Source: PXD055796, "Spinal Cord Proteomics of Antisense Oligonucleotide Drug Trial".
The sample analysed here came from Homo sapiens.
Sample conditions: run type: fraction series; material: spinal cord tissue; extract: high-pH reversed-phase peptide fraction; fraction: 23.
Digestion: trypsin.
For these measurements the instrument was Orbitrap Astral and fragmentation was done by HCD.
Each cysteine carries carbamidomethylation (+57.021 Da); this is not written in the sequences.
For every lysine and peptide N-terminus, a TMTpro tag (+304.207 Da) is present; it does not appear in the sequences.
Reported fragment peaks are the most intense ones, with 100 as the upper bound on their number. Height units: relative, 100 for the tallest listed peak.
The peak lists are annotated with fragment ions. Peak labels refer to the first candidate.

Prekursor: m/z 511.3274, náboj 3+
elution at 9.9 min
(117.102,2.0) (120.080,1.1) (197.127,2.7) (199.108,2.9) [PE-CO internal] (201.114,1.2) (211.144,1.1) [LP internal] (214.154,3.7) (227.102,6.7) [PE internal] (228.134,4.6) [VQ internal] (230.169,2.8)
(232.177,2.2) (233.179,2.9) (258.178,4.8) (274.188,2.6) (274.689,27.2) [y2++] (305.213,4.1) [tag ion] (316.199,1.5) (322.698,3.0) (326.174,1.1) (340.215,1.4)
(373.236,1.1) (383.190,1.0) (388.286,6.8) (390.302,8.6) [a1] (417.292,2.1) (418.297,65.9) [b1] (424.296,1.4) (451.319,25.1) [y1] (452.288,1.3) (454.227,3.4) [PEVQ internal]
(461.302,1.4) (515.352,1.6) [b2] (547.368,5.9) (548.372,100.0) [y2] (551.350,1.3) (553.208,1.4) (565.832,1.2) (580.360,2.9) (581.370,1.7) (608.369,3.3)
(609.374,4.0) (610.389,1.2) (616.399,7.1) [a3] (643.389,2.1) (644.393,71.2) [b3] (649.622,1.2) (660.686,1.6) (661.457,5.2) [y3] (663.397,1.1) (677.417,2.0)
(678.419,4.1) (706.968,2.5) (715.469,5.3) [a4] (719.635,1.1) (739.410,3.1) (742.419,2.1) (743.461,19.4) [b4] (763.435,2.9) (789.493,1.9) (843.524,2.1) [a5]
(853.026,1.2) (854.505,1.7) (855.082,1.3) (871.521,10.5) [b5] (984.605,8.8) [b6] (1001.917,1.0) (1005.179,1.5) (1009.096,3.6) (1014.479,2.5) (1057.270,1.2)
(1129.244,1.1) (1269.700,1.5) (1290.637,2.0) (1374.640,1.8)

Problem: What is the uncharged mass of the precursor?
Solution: Subtract 1.00728 from the m/z and multiply the result by 3: 1530.960 Da.

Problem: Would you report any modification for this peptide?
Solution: No, there is none to report.

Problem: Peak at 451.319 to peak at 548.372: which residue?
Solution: The interval measures 97.053 and matches proline (P), residue mass 97.053.

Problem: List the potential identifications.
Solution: LPEVQLPK
ID confidence: high

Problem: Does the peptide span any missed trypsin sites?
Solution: None were missed.

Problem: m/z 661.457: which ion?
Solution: m/z 661.457 is labelled y3, which refers to the last 3 residues (LPK), charge 1+.